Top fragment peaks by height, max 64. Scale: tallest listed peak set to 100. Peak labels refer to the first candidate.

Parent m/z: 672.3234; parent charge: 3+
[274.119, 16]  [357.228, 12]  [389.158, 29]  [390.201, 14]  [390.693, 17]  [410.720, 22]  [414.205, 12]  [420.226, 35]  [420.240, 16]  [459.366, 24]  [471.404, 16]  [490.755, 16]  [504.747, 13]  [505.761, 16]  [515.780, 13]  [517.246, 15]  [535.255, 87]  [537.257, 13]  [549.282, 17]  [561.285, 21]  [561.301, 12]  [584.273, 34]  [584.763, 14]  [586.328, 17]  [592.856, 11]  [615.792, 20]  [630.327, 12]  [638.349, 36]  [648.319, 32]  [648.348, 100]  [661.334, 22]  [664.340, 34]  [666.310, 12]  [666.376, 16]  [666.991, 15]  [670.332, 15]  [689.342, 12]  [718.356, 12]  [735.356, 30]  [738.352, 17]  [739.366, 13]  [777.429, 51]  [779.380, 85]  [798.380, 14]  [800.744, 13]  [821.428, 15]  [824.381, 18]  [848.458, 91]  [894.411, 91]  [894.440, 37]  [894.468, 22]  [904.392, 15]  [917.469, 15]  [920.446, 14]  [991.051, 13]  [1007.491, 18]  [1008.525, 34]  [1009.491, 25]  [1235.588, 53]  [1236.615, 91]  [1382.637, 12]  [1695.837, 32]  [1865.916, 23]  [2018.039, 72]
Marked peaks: 390.201 = y7^2 | 420.226 = y4 | 504.747 = b9^2 | 517.246 = y5-H2O | 535.255 = y5 | 561.285 = b10^2 | 584.273 = y10^2 | 630.327 = y6-H2O | 648.319 = y6 | 664.340 = b6 | 666.310 = precursor-H2O^3 | 777.429 = b7 | 779.380 = y7 | 798.380 = b14^2 | 848.458 = b8 | 894.411 = y8 | 917.469 = y17-H2O^2 | 1007.491 = y9 | 1236.615 = b11 | 1695.837 = y15
Peptide call: YGVKTDIAC(cam)LDMLDTGSR (secure)
Mods: carbamidomethylation on C9 | Molecular formula: C84H139N23O30S2 | Calculated mass: 2013.9500 Da | Backbone bonds with an ion: 10 of 17 | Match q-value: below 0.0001 | Observed mass: 2013.948 Da

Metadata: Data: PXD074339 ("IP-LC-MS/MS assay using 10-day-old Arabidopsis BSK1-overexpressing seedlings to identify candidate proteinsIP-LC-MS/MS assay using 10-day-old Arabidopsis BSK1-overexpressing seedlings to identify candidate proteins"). The sample material stems from Arabidopsis thaliana. Sample conditions: material: seedlings; time: 10 days; extract: anti-GFP immunoprecipitation. enzyme=trypsin. MS/MS on timsTOF Pro, fragmentation by CID.